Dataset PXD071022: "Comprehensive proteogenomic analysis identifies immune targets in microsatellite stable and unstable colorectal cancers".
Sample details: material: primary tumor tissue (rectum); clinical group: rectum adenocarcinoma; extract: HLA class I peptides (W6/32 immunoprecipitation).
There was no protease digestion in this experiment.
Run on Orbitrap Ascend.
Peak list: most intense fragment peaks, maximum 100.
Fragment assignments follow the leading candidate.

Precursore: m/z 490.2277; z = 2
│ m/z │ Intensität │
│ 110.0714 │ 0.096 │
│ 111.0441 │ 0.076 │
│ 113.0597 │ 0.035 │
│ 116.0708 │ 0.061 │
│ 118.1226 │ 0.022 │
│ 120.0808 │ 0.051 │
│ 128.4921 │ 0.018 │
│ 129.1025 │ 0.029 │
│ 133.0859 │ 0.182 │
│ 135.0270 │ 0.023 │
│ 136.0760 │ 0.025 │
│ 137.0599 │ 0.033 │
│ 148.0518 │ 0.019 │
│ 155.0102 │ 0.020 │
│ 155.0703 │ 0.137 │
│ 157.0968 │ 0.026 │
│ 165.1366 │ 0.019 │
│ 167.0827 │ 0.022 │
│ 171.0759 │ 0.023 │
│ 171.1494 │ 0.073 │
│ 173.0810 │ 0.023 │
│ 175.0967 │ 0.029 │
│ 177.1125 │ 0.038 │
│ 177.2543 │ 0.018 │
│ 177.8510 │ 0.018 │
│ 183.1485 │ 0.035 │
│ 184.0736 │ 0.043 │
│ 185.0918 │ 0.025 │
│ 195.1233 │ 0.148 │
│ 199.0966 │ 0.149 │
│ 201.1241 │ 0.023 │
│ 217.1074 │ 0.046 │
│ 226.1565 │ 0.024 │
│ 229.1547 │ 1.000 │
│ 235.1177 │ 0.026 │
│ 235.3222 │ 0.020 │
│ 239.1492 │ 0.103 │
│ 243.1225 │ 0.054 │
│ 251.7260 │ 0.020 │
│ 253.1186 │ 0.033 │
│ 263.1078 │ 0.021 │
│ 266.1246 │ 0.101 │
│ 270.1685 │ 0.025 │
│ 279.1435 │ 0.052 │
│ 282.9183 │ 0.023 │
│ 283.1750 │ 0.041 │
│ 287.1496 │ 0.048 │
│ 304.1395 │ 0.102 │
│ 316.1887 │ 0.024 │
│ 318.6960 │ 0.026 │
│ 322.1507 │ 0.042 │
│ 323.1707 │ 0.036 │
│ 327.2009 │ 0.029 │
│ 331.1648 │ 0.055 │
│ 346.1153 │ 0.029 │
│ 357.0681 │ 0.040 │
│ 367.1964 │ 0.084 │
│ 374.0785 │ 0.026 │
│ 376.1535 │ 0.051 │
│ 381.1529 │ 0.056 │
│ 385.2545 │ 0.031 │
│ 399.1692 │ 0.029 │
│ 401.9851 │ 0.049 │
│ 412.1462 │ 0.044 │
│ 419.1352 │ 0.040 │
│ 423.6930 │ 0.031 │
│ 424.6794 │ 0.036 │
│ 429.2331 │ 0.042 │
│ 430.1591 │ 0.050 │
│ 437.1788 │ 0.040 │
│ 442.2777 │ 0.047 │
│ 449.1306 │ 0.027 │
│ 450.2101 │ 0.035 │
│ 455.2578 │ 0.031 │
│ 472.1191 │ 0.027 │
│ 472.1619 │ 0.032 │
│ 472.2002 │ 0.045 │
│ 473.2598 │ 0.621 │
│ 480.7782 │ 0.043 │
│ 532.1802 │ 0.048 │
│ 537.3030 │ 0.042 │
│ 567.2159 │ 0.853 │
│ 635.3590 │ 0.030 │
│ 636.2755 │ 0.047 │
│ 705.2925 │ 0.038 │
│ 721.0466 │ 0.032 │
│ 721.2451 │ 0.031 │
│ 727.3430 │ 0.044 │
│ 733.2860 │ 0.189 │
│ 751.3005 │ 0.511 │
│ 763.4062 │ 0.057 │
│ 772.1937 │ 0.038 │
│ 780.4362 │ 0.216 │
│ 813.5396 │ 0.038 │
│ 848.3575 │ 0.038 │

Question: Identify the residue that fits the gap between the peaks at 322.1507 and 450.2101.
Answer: The residue matching the gap of 128.0594 is glutamine (Q), residue mass 128.0586.

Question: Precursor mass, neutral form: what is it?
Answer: 978.441 Da, from (m/z − 1.00728) × 2.

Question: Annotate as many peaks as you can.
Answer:
| m/z | ion |
|---|---|
| 229.15 | y2 +PL |
| 185.09 | b2 +SP |
| 322.15 | b3 +H |
| 450.21 | b4 +Q |
| 636.28 | b6 +DA |
| 751.30 | b7 +D |
| 376.15 | b7(2+) |
| 848.36 | b8 +P |
| 424.68 | b8(2+) |
| 167.08 | b2-H2O |
| 304.14 | b3-H2O |
| 733.29 | b7-H2O |
| 157.10 | a2 |
| 381.15 | internal HQD |
| 430.16 | internal QDAD |
| 110.07 | Imm-H |

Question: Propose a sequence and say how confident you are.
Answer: SPHQDADPL, 0.99